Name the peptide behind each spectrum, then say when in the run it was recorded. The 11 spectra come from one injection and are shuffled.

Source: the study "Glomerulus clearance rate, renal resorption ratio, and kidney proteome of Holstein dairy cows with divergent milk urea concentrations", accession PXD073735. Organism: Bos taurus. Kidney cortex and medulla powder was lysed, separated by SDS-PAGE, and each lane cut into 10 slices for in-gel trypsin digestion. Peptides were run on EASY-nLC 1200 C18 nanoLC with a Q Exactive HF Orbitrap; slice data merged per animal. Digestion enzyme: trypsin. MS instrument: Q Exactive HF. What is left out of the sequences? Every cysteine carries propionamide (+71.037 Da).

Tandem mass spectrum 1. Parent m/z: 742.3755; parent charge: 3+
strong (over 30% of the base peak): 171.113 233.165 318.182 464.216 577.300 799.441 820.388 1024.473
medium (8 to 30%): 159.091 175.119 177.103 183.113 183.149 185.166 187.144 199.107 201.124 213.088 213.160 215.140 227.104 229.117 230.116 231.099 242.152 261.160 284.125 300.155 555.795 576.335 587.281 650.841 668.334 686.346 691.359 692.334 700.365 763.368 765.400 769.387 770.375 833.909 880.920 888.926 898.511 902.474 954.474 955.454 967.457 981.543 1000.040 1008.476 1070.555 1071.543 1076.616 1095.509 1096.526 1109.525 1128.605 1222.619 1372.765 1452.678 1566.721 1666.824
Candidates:
#1 AVFIQTLDDLTWMDAETKK [almost certain, 99%]
Peak labels:
576.34,y(5)
691.36,y(6)
1008.48,y(8)
1109.53,y(9)
1222.62,y(10)
1452.68,y(12)
1666.82,y(14)
833.91,y(14) 2+
954.47,y(16) 2+
171.11,b(2)
318.18,b(3)
888.93,y(15)-H2O 2+
159.09,imm(W)
Eluted at 80.0 min

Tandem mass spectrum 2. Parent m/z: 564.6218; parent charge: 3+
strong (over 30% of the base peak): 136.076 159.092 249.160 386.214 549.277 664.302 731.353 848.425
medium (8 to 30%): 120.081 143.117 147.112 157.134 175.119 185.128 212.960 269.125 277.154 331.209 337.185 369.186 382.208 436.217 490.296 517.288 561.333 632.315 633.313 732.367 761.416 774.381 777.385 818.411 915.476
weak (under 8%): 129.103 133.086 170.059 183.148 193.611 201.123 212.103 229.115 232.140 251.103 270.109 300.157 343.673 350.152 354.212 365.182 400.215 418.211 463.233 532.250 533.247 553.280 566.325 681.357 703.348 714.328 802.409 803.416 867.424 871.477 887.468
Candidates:
#1 IYWPNGLALDYPNR [almost certain, 99%]
Peak labels:
175.12,y(1)
386.21,y(3)
193.61,y(3) 2+
549.28,y(4)
664.30,y(5)
777.39,y(6)
848.43,y(7)
277.15,b(2)
463.23,b(3)
731.35,b(6)
915.48,b(8)
369.19,y(3)-NH3
532.25,y(4)-NH3
714.33,b(6)-NH3
249.16,a(2)
157.13,int. LA-CO
185.13,int. LA
212.10,int. PN
269.13,int. PNG
300.16,int. ALD
350.15,int. YW
382.21,int. PNGL
566.33,int. PNGLAL
136.08,imm(Y)
159.09,imm(W)
Eluted at 73.4 min

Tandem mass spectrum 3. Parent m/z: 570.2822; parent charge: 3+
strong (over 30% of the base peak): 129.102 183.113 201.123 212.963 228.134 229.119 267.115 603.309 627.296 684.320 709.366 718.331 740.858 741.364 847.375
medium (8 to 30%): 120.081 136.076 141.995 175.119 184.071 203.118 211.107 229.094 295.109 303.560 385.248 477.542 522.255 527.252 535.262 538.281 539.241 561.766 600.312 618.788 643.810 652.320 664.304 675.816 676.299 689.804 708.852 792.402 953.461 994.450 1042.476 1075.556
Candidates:
#1 EVINNPSYKENVM[Oxidation]R [almost certain, 99%]
Peak labels:
175.12,y(1)
535.26,y(4)
664.30,y(5)
792.40,y(6)
627.30,y(10) 2+
684.32,y(11) 2+
740.86,y(12) 2+
229.12,b(2)
561.77,y(9)-NH3 2+
618.79,y(10)-NH3 2+
652.32,y(11)-CH4SO 2+
675.82,y(11)-NH3 2+
211.11,b(2)-H2O
201.12,a(2)
136.08,imm(Y)
741.36,y(12) 2+ 13C
Probable co-eluting peptide: M[Oxidation]FEDPETTR/2 at m/z 571.24, with b(2) 295.11, y(5) 603.31, y(6) 718.33, y(7) 847.38, y(8) 994.45
Eluted at 25.7 min

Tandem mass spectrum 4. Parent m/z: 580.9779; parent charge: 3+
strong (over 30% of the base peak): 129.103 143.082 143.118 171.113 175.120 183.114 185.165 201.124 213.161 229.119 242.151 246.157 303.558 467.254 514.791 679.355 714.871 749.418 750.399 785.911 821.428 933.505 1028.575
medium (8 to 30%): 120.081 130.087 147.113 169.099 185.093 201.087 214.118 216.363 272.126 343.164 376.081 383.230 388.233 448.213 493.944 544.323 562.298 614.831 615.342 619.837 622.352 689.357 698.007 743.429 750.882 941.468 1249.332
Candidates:
#1 VAAAAEAEPAKEDLLSR [almost certain, 99%]
Peak labels:
175.12,y(1)
1028.58,y(9)
514.79,y(9) 2+
614.83,y(11) 2+
679.36,y(12) 2+
714.87,y(13) 2+
750.40,y(14) 2+
785.91,y(15) 2+
821.43,y(16) 2+
171.11,b(2)
242.15,b(3)
143.12,a(2)
214.12,int. AAA
272.13,int. AAE
343.16,int. AAAE
Eluted at 37.5 min

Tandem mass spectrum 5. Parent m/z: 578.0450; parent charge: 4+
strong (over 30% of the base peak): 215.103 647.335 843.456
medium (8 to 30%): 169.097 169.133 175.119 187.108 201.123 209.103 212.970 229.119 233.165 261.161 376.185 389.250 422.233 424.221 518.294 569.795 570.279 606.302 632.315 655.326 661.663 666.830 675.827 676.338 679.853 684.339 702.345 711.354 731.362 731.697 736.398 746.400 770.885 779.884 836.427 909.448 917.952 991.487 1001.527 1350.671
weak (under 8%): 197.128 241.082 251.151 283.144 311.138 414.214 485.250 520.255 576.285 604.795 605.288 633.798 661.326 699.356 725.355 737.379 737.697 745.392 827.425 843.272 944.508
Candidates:
#1 VDLFYLHAPDHGTPVEETLR [almost certain, 99%]
Peak labels:
175.12,y(1)
389.25,y(3)
518.29,y(4)
647.34,y(5)
746.40,y(6)
843.46,y(7)
422.23,y(7) 2+
944.51,y(8)
1001.53,y(9)
569.80,y(10) 2+
1350.67,y(12)
675.83,y(12) 2+
711.35,y(13) 2+
779.88,y(14) 2+
520.26,y(14) 3+
836.43,y(15) 2+
917.95,y(16) 2+
991.49,y(17) 2+
661.33,y(17) 3+
215.10,b(2)
666.83,y(12)-H2O 2+
702.35,y(13)-H2O 2+
770.89,y(14)-H2O 2+
827.43,y(15)-H2O 2+
909.45,y(16)-NH3 2+
187.11,a(2)
169.10,int. AP
169.13,int. PV-CO
197.13,int. PV
201.12,int. DL-CO
209.10,int. HA
229.12,int. DL
233.17,int. LF-CO
251.15,int. LH
261.16,int. LF
283.14,int. FY-CO
311.14,int. FY
376.19,int. DLF
414.21,int. YLH
424.22,int. LFY
485.25,int. YLHA
661.66,y(17) 3+ 13C
Eluted at 70.5 min

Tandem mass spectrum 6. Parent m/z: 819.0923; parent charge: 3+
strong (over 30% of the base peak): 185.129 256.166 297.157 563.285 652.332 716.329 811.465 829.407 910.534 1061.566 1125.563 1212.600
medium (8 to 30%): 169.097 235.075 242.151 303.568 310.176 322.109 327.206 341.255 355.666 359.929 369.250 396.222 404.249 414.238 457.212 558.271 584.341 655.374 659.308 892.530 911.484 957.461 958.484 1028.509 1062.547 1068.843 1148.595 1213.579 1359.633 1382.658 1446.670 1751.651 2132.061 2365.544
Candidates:
#1 IAALQSAGVVVSM[Oxidation]SPAQLGTTM[Oxidation]YK [almost certain, 99%]
Peak labels:
310.18,y(2)
457.21,y(3)
659.31,y(5)
716.33,y(6)
829.41,y(7)
1028.51,y(9)
1125.56,y(10)
563.29,y(10) 2+
1212.60,y(11)
1359.63,y(12)
1446.67,y(13)
185.13,b(2)
256.17,b(3)
369.25,b(4)
584.34,b(6)
655.37,b(7)
811.47,b(9)
910.53,b(10)
652.33,y(6)-CH4SO
1061.57,y(10)-CH4SO
1148.60,y(11)-CH4SO
1382.66,y(13)-CH4SO
892.53,b(10)-H2O
341.26,a(4)
169.10,int. PA
235.08,int. SM[Oxidation]
242.15,int. LQ
297.16,int. PAQ
322.11,int. SM[Oxidation]S
Eluted at 60.5 min

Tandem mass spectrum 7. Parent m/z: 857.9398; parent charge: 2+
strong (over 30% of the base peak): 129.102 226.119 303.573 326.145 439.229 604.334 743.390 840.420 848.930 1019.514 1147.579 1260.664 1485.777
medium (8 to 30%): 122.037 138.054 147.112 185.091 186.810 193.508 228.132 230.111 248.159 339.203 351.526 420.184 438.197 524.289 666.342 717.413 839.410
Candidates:
#1 QTPQIQGNMINLETK [almost certain, 99%]
Peak labels:
147.11,y(1)
248.16,y(2)
604.33,y(5)
717.41,y(6)
1019.51,y(9)
1147.58,y(10)
1260.66,y(11)
1485.78,y(13)
743.39,y(13) 2+
230.11,b(2)
129.10,y(1)-H2O
438.20,b(4)-NH3
848.93,precursor-H2O 2+
226.12,int. PQ
228.13,int. IN
339.20,int. PQI
Eluted at 50.4 min

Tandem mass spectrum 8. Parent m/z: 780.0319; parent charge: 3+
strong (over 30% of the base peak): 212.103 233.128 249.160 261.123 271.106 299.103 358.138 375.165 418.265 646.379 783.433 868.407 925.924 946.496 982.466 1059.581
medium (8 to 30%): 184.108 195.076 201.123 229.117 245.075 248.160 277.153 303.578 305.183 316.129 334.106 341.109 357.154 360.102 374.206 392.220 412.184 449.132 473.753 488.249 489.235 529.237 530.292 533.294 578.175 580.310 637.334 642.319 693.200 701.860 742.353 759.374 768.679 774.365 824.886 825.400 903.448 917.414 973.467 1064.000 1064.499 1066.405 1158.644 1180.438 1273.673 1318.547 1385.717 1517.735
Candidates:
#1 NPYLDSMDEDVLYHLDLGTK [almost certain, 99%]
Peak labels:
248.16,y(2)
305.18,y(3)
418.27,y(4)
533.29,y(5)
646.38,y(6)
783.43,y(7)
392.22,y(7) 2+
946.50,y(8)
473.75,y(8) 2+
1059.58,y(9)
530.29,y(9) 2+
1158.64,y(10)
1273.67,y(11)
637.33,y(11) 2+
701.86,y(12) 2+
1517.74,y(13)
759.37,y(13) 2+
824.89,y(14) 2+
868.41,y(15) 2+
925.92,y(16) 2+
982.47,y(17) 2+
1064.00,y(18) 2+
212.10,b(2)
375.17,b(3)
488.25,b(4)
1180.44,b(10)
201.12,y(4)-NH3 2+
917.41,y(16)-NH3 2+
973.47,y(17)-H2O 2+
195.08,b(2)-NH3
357.15,b(3)-H2O
358.14,b(3)-NH3
184.11,a(2)
774.37,precursor-NH3 3+
229.12,int. LD
233.13,int. PY-CO
245.08,int. DE
249.16,int. YL-CO
261.12,int. PY
277.15,int. YL
334.11,int. DSM
360.10,int. DED
374.21,int. PYL
449.13,int. DSMD
489.24,int. PYLD
529.24,int. YHLD
1064.50,y(18) 2+ 13C
Eluted at 79.7 min

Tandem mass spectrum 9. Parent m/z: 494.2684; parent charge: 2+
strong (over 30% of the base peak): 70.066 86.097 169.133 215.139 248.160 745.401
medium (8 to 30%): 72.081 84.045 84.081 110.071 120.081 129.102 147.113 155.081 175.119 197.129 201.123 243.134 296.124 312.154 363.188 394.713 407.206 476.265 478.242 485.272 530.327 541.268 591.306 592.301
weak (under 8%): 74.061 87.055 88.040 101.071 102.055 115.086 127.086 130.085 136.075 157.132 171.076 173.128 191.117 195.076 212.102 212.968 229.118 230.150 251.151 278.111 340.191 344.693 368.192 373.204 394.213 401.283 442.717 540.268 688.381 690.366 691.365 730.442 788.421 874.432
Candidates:
#1 LEGPLATMR [almost certain, 99%]
Peak labels:
175.12,y(1)
407.21,y(3)
478.24,y(4)
688.38,y(6)
344.69,y(6) 2+
745.40,y(7)
373.20,y(7) 2+
243.13,b(2)
215.14,a(2)
70.07,imm(P)
74.06,imm(T)
84.05,imm(E-H2O)
86.10,imm(L/I)
102.06,imm(E)
Eluted at 43.3 min

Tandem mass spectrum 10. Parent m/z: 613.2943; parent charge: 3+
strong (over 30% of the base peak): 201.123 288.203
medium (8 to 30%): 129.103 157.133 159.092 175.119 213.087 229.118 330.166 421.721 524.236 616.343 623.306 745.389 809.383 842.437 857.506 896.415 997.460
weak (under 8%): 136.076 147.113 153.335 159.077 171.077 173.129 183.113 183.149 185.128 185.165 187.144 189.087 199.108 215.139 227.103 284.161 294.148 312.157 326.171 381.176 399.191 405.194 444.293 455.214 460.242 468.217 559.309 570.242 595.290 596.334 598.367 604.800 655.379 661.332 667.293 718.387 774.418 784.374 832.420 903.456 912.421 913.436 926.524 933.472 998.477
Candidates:
#1 TLDPELDPDPEGDLGVR [highly likely, 90%]
Peak labels:
175.12,y(1)
444.29,y(4)
616.34,y(6)
745.39,y(7)
842.44,y(8)
421.72,y(8) 2+
215.14,b(2)
330.17,b(3)
784.37,b(7)
312.16,b(3)-H2O
187.14,a(2)
Probable co-eluting peptide: DLTSWVTEM[Oxidation]K/2 at m/z 613.29, with y(1) 147.11, b(2) 229.12, y(2) 294.15, y(4) 524.24, y(5) 623.31, y(6) 809.38, y(7) 896.42, y(8) 997.46
Eluted at 62.8 min

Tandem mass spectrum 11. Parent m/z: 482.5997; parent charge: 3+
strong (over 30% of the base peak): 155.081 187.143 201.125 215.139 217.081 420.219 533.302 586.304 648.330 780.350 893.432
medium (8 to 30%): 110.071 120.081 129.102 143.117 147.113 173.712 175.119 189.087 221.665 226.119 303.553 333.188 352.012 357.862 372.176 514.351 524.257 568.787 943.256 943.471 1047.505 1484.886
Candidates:
#1 TLLEEIVDISSAR [almost certain, 99%]
Peak labels:
175.12,y(1)
333.19,y(3)
420.22,y(4)
533.30,y(5)
648.33,y(6)
215.14,b(2)
586.30,b(5)
187.14,a(2)
372.18,int. LEE
Eluted at 82.1 min